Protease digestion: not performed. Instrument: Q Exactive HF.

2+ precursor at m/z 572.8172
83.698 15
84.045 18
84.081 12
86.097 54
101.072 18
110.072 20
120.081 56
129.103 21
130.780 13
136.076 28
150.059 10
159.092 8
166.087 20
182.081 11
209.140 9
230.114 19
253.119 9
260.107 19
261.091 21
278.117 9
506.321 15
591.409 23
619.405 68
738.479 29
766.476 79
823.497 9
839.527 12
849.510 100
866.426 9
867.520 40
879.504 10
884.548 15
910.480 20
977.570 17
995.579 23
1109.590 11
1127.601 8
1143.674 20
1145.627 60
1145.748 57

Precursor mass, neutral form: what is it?
Taking the proton mass 1.00728 off the m/z and then multiplying by 2 gives 1143.620 Da.

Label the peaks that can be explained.
m/z 150.06: y1 +M
m/z 278.12: y2 +Q
m/z 506.32: b4
m/z 619.41: b5 +I
m/z 766.48: b6 +F
m/z 867.52: b7 +T
m/z 995.58: b8 +Q
m/z 260.11: y2-H2O
m/z 261.09: y2-NH3
m/z 849.51: b7-H2O
m/z 977.57: b8-H2O
m/z 591.41: a5
m/z 738.48: a6
m/z 839.53: a7
m/z 230.11: internal TQ
m/z 84.05: imm Q-NH3
m/z 86.10: imm L/I
m/z 101.07: imm Q
m/z 110.07: imm H
m/z 120.08: imm F

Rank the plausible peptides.
HRVLIFTQM
Est. probability: 99%
Next best: nothing close

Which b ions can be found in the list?
b4, b5, b6, b7 and b8.

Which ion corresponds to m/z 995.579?
That's b8 at m/z 995.579, in other words the first 8 residues (HRVLIFTQ), charge 1+.

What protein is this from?
Helicase SRCAP (SRCAP, Q6ZRS2), residues 2060 to 2068.